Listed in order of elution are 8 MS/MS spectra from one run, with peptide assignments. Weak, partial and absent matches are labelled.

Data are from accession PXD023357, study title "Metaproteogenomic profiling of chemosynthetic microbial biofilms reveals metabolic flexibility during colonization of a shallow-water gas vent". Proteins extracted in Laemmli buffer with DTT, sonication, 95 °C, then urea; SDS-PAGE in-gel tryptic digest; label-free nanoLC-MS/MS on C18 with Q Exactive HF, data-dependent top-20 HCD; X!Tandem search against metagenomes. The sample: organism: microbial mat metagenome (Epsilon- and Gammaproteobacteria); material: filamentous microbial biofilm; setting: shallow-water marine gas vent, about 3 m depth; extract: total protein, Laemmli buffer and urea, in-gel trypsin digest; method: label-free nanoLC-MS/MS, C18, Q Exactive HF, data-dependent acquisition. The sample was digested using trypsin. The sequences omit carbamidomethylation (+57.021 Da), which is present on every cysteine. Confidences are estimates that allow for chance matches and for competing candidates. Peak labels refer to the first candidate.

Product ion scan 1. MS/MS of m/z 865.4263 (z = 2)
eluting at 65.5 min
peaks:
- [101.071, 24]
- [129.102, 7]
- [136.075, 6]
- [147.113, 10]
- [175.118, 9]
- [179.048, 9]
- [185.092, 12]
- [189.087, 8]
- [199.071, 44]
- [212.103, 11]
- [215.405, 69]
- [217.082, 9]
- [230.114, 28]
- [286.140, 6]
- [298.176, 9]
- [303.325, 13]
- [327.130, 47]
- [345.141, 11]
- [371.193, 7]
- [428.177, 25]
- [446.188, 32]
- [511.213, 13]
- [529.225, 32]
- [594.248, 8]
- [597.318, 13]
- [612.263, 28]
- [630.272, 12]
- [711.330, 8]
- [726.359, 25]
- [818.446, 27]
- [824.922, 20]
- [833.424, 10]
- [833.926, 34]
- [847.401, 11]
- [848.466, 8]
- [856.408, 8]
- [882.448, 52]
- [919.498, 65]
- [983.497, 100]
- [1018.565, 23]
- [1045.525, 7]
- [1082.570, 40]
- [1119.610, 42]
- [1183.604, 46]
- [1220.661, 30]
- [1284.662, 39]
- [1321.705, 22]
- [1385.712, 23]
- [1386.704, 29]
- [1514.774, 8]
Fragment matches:
mz,ion
147.113,y1
597.318,y4
726.359,y5
882.448,y7
983.497,y8
1082.570,y9
1183.604,y10
1284.662,y11
129.102,y1-H2O
818.446,y7-CH4SO
919.498,y8-CH4SO
1018.565,y9-CH4SO
1119.610,y10-CH4SO
1220.661,y11-CH4SO
856.408,parent-NH3(2+)
286.140,int(GVE)
101.071,imm. Q
Likeliest peptide: DNQSTTVTGVEM[Oxidation]FRK selected as M+1
Certainty: 0.85
Alternatives: none of these (0.15)
Chemical formula: C71H117N21O27S | Explained intensity: 47%

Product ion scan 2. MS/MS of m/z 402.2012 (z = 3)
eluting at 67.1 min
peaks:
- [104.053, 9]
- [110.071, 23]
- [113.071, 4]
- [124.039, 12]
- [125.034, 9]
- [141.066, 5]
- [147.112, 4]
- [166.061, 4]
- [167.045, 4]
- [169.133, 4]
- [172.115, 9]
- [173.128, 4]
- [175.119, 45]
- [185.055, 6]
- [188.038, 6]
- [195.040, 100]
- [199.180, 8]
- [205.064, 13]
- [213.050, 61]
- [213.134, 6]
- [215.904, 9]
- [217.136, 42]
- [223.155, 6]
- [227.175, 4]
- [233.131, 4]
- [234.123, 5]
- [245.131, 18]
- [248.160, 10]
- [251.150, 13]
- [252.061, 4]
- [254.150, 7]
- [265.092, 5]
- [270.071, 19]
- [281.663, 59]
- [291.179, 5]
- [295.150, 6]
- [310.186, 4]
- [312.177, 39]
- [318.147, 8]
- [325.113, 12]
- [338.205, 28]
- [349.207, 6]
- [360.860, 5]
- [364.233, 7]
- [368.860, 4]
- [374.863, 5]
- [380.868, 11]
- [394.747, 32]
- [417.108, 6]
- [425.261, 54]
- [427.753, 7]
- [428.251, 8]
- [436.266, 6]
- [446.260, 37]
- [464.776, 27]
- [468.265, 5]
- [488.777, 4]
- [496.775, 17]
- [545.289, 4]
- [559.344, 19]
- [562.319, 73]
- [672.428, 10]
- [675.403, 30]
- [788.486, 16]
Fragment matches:
mz,ion
175.119,y1
312.177,y2
425.261,y3
213.134,y3(2+)
562.319,y4
281.663,y4(2+)
675.403,y5
338.205,y5(2+)
788.486,y6
394.747,y6(2+)
468.265,y7(2+)
496.775,y8(2+)
213.050,b2
270.071,b3
417.108,b4
295.150,y2-NH3
436.266,y7-CH4SO(2+)
464.776,y8-CH4SO(2+)
195.040,b2-H2O
252.061,b3-H2O
185.055,a2
380.868,parent-CH4SO(3+)
199.180,int(LL-CO)
205.064,int(GM[Oxidation])
223.155,int(LH-CO)
227.175,int(LL)
251.150,int(LH)
318.147,int(GM[Oxidation]L)
364.233,int(LLH)
104.053,imm. M
110.071,imm. H
Likeliest peptide: DN[Ammonia-loss]GM[Oxidation]LLHIHR
Certainty: 0.75
Alternatives: none of these (0.25)

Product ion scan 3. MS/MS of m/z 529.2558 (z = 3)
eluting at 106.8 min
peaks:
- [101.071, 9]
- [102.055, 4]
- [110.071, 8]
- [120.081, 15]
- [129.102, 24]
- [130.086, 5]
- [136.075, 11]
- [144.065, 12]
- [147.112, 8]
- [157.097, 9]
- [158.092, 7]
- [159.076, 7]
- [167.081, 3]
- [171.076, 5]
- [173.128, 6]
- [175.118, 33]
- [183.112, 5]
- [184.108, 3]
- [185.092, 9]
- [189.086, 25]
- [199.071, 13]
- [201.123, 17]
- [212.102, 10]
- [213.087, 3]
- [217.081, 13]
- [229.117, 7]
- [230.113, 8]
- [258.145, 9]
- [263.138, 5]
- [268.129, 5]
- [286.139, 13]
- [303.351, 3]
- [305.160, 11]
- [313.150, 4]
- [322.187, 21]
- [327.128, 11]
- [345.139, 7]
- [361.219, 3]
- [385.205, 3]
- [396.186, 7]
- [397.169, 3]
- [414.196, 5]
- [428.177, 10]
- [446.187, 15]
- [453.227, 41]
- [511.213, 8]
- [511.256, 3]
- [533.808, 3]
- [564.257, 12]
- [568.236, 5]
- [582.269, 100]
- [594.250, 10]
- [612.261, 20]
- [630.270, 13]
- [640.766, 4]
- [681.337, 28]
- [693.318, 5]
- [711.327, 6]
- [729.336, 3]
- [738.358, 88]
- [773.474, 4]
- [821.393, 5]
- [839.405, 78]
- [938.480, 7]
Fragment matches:
mz,ion
175.118,y1
322.187,y2
453.227,y3
582.269,y4
681.337,y5
738.358,y6
839.405,y7
938.480,y8
158.092,y1-NH3
305.160,y2-NH3
564.257,y4-H2O
821.393,y7-H2O
511.256,y9-H2O(2+)
129.102,int(GV-CO)
157.097,int(GV)
159.076,int(TG)
171.076,int(ST-H2O)
173.128,int(TV-CO)
183.112,int(TV-H2O)
189.086,int(ST)
201.123,int(TV)
229.117,int(VE)
258.145,int(VTG)
268.129,int(GVE-H2O)
286.139,int(GVE)
101.071,imm. Q
102.055,imm. E
120.081,imm. F
Likeliest peptide: DNQSTTVTGVEMFR selected as M+1
Certainty: 0.85
Alternatives: DN[Deamidated]QSTTVTGVEMFR (0.05)
The 1 Da shift has two readings: isotope or deamidation.
Chemical formula: C65H105N19O25S | Explained intensity: 69%

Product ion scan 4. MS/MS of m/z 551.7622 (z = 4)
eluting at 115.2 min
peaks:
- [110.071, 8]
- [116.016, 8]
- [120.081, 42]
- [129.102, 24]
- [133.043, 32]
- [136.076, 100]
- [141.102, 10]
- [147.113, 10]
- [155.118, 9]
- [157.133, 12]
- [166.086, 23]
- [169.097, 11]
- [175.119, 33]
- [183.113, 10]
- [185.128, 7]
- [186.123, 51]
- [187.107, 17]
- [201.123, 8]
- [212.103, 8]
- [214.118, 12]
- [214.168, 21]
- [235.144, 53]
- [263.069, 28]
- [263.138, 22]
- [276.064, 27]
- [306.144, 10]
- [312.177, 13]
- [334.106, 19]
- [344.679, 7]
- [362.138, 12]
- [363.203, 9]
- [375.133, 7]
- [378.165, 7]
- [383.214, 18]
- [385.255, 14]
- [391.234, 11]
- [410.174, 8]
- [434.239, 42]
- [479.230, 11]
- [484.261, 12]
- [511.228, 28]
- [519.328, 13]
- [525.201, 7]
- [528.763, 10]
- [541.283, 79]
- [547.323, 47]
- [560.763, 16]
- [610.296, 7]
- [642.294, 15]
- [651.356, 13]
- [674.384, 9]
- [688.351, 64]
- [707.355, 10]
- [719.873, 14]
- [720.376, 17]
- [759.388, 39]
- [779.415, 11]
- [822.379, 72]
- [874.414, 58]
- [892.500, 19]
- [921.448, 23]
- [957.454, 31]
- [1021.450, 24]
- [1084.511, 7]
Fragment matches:
mz,ion
175.119,y1
312.177,y2
383.214,y3
484.261,y4
541.283,y5
688.351,y6
344.679,y6(2+)
759.388,y7
874.414,y8
306.144,int(YAA)
110.071,imm. H
120.081,imm. F
133.043,imm. C(cam)
136.076,imm. Y
Likeliest peptide: QYAALCDIYVMDAFGTAHR selected as M+2
Certainty: 0.90
Chemical formula: C97H144N26O29S2 | Explained intensity: 36%

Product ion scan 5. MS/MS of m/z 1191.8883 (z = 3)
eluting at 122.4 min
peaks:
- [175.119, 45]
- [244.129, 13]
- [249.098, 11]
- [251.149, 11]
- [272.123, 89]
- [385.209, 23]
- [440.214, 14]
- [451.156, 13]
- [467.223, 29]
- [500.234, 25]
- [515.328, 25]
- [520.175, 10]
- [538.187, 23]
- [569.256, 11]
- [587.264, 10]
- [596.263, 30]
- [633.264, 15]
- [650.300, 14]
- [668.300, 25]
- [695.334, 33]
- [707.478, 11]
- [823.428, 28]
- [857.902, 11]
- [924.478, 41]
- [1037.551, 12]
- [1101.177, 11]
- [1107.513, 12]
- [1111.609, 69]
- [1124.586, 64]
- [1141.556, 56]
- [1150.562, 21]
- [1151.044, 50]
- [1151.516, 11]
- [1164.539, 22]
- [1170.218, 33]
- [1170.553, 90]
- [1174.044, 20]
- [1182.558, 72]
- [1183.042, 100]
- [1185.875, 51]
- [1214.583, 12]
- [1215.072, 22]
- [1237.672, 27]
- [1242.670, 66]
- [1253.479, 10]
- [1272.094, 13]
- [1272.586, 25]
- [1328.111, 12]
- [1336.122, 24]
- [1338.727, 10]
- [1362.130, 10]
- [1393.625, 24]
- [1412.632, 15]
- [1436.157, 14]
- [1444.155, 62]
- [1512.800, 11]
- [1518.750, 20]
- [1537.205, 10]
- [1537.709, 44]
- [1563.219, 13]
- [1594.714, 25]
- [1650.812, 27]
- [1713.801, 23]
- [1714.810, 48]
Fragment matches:
mz,ion
175.119,y1
467.223,y3
596.263,y4
695.334,y5
823.428,y6
924.478,y7
1037.551,y8
1124.586,y9
1237.672,y10
1338.727,y11
1512.800,y13
1214.583,y21(2+)
1272.094,y22(2+)
1336.122,y23(2+)
1393.625,y24(2+)
1444.155,y25(2+)
1537.205,y27(2+)
1594.714,y28(2+)
1101.177,y29(3+)
272.123,b3
385.209,b4
500.234,b5
587.264,b6
569.256,b6-H2O
244.129,a3
1170.218,parent-CH4SO(3+)
1185.875,parent-NH3(3+)
1170.553,parent-CH4SO(3+) isotope
1272.586,y22(2+) isotope
1537.709,y27(2+) isotope
Likeliest peptide: DGVLDSVTDQDSKDSTYSM[Oxidation]SSTLSLTKVEYER selected as M+1
Certainty: 0.99
Chemical formula: C148H238N38O62S | Explained intensity: 51%

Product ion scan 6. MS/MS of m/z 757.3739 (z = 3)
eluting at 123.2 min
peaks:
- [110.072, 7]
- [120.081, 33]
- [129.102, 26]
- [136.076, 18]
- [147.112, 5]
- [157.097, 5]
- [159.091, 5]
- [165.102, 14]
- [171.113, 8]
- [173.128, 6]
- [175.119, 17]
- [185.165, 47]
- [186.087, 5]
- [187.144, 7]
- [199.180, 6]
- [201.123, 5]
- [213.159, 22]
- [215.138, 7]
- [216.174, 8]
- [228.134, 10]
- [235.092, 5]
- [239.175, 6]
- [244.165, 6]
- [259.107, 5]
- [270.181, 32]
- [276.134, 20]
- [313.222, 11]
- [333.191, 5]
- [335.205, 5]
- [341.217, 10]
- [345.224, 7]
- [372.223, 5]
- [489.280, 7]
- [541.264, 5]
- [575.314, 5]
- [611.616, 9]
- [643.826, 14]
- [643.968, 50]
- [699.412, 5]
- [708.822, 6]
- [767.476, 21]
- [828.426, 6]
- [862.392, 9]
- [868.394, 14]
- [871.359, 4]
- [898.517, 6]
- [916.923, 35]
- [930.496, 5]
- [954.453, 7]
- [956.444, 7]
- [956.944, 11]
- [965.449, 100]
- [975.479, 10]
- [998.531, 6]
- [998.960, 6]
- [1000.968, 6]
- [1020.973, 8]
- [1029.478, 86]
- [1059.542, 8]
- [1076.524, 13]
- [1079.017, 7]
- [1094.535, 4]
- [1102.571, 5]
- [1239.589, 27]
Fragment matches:
mz,ion
175.119,y1
345.224,y3
575.314,y5
930.496,y9
1059.542,y10
708.822,y13(2+)
868.394,y16(2+)
916.923,y17(2+)
965.449,y18(2+)
1000.968,y19(2+)
1029.478,y20(2+)
1079.017,y21(2+)
213.159,b2
270.181,b3
341.217,b4
956.444,y18-H2O(2+)
956.944,y18-NH3(2+)
1020.973,y20-NH3(2+)
185.165,a2
313.222,a4
129.102,int(VG-CO)
157.097,int(VG)
171.113,int(AV)
186.087,int(GQ)
187.144,int(LT-CO)
215.138,int(LT)
228.134,int(VGA)
136.076,imm. Y
Likeliest peptide: LVGAPPGYVGYDEGGQLTEAVR plus a sodium ion in place of a proton (+21.982 Da), site not determined
Certainty: 0.90

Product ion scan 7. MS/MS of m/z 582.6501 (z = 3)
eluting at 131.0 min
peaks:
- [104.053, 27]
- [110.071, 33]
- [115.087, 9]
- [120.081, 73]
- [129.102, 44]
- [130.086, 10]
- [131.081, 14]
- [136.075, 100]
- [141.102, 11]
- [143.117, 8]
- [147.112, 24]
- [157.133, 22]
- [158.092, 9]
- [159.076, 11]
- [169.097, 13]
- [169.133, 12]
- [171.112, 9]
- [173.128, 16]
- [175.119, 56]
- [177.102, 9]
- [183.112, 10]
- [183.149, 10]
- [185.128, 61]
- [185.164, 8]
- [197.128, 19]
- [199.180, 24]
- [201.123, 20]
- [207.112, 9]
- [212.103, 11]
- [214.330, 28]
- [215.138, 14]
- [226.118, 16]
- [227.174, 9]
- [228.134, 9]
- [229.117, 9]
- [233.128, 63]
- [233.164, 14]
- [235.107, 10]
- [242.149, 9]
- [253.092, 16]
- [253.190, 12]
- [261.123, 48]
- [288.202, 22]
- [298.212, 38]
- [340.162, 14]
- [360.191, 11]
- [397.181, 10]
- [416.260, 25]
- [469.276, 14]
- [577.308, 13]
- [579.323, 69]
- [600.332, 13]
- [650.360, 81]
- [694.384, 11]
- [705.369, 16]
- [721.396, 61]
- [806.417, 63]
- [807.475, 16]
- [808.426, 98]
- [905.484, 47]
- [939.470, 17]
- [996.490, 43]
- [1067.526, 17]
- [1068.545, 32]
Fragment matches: no assignments
Likeliest peptide: unknown

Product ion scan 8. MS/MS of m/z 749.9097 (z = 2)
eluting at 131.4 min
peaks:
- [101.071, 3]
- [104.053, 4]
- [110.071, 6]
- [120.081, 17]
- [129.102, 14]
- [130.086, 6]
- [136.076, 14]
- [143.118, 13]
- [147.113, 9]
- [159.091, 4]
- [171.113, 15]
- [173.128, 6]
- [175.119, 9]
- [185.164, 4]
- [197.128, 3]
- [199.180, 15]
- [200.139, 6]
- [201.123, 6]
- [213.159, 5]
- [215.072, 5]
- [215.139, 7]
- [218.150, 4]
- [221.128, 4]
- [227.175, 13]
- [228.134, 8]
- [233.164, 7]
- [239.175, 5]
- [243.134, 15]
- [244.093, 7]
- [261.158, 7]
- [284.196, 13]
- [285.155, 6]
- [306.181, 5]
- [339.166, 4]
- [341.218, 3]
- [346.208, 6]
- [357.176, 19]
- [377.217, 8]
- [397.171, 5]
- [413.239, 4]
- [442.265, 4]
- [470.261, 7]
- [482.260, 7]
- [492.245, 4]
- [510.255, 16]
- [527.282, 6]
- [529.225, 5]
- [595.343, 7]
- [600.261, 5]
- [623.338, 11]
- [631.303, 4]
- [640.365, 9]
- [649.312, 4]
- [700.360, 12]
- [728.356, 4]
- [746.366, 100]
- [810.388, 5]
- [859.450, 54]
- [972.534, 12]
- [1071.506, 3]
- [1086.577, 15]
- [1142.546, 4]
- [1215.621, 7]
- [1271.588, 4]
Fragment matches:
mz,ion
147.113,y1
218.150,y2
346.208,y4
649.312,y7
746.366,y8
859.450,y9
972.534,y10
1086.577,y11
1215.621,y12
171.113,b2
284.196,b3
413.239,b4
527.282,b5
640.365,b6
129.102,y1-H2O
130.086,y1-NH3
200.139,y2-H2O
201.123,y2-NH3
631.303,y7-H2O
728.356,y8-H2O
510.255,b5-NH3
623.338,b6-NH3
143.118,a2
199.180,int(IL-CO)
215.139,int(LE-CO)
227.175,int(IL)
228.134,int(NI)
243.134,int(LE)
244.093,int(EN)
339.166,int(LEN-H2O)
341.218,int(NII)
357.176,int(LEN)
470.261,int(ILEN)
529.225,int(PS[Formyl]STGA)
Likeliest peptide: GILENIIPS[Formyl]STGAAK
Certainty: 0.30
Alternatives: GILENIIPSS[Formyl]TGAAK (0.30); GILENIIPSST[Formyl]GAAK (0.25)
Same sequence; the site is what is uncertain.